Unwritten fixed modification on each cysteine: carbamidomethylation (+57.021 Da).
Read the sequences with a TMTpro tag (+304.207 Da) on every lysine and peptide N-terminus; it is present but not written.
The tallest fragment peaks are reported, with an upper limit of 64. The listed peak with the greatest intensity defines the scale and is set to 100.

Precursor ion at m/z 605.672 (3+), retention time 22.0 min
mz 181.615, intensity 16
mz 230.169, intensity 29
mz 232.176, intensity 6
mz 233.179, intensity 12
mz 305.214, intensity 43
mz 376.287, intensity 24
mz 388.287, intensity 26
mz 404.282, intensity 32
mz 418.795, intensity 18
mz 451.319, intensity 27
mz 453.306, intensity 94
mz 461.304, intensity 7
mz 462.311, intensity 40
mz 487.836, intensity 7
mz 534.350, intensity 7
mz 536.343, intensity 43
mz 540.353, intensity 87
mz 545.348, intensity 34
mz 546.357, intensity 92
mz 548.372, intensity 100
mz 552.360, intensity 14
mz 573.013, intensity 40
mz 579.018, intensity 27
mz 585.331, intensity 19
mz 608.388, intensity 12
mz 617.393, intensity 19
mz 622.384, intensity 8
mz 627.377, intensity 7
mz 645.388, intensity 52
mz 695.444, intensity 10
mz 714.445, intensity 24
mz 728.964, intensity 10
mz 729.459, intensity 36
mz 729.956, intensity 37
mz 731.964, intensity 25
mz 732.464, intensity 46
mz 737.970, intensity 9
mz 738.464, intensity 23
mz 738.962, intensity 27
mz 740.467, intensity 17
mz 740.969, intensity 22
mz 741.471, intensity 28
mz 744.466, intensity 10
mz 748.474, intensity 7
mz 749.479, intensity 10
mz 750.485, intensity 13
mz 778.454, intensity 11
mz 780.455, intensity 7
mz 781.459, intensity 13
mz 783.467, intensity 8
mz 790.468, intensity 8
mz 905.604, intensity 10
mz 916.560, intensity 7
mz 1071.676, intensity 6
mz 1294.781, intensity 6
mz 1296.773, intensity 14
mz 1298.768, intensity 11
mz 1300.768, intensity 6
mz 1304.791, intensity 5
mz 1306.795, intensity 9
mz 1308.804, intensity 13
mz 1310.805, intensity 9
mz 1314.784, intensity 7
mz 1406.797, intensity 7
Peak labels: y1 +K 451.319, y2 +P 548.372, b1 +V 404.282, b2++ +K 418.795, y3-H3PO4 617.393, y4-H3PO4 714.445, b3-H3PO4 905.604, b3-H3PO4++ 453.306, b5-H3PO4++ 585.331, a1 376.287, precursor-H3PO4+++ 573.013, whole tag 305.214
Best hit: VKS(ph)PS(ph)PK
Reliability: very high, 99%
PTMs: phosphorylation on S3 and phosphorylation on S5 | Formula: C57[13C]21H136N12[15N]6O25P2 | Calculated monoisotopic mass: 1813.9926 Da | Bond coverage: 4 of 6 | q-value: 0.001 | Protein match: U2 snRNP-associated SURP motif-containing protein (U2SURP, O15042) | Protein's organism: Homo sapiens

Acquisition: The sample material stems from Homo sapiens. Experimental condition: strain: RPE1; material: cells; tmt mix: wild type and Cdh1 mutant, barasertib and untreated. enzyme=trypsin. The spectra come from Orbitrap Eclipse, and fragmentation was by HCD.